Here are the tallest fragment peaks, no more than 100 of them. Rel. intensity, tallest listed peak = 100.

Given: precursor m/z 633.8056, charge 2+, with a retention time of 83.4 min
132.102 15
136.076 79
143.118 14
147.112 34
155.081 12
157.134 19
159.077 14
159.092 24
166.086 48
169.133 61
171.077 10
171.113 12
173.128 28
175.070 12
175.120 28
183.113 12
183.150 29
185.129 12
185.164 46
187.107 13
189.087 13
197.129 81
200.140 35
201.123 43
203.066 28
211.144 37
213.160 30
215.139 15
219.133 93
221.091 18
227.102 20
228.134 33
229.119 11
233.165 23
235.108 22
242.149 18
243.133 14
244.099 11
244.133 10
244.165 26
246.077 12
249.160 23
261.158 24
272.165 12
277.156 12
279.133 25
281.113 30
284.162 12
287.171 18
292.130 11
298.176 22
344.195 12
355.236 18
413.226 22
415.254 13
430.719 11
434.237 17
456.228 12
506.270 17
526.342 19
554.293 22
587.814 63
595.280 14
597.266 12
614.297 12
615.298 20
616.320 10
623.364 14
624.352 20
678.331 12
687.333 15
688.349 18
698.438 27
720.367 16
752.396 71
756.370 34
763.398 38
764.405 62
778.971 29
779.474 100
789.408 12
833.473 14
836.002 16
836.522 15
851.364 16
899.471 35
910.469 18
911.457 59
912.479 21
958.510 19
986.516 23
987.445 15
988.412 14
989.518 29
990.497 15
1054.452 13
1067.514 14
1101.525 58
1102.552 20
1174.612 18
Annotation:
y1: 166.086
y2: 281.113
b5: 413.226
b7: 623.364
b9: 899.471
y9: 1067.514
b11: 1101.525
Peptide: GAAGRPLEFSDF [90%]
Mods: none
Molecular formula: C57H83N15O18
Monoisotopic mass: 1265.6041 Da
Precursor mass error: -5.8 ppm
Matched intensity: 9%
Backbone bonds with an ion: 6 of 11
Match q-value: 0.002
Precursor neutral mass: 1265.597 Da
Residues the ladder does not order: G1-A3, G4-R5, P6-L7, E8-F9

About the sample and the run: Origin (species): Cricetulus griseus. Sample conditions: strain: CHO-K1 (monoclonal antibody producing); material: cells; medium: SFM-II; treatment: temperature shift to 31 °C. Proteins were proteolysed with trypsin. Mass spectrometer Orbitrap Eclipse, fragmentation HCD.